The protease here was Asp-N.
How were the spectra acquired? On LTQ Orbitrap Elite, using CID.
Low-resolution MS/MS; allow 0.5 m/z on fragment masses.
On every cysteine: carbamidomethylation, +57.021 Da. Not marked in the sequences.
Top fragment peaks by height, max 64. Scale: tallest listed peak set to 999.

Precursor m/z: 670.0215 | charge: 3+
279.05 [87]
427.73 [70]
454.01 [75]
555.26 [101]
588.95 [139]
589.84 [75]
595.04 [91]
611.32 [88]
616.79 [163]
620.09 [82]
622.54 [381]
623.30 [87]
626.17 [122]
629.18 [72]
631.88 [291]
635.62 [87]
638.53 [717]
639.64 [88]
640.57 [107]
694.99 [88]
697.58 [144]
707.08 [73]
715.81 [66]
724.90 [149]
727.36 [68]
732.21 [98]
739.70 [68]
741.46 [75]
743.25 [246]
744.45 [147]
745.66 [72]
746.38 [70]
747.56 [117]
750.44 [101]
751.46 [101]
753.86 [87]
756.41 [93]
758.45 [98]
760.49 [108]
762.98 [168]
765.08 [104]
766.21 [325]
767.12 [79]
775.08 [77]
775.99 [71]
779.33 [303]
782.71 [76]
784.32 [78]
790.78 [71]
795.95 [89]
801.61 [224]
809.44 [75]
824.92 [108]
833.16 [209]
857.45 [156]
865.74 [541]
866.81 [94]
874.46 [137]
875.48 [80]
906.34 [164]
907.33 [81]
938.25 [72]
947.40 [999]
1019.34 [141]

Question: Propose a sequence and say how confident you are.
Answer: (ac)-SDDRINYLKNKLVQYP, very strong, 99%

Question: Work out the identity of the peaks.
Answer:
| m/z | ion |
|---|---|
| 947.40 | b15^2 |
| 865.74 | b14^2 |
| 622.54 | b10-18^2 |
| 743.25 | b6 |
| 801.61 | b13^2 |
| 906.34 | b7 |
| 1019.34 | b8 |
| 588.95 | y14^3 |
| 824.92 | y13^2 |
| 611.32 | b5-18 |
| 279.05 | y2 |
| 907.33 | b7 13C |
| 629.18 | b5 |

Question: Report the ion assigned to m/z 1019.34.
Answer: Peak at m/z 1019.34, assigned b8: the first 8 residues (SDDRINYL), charge 1+.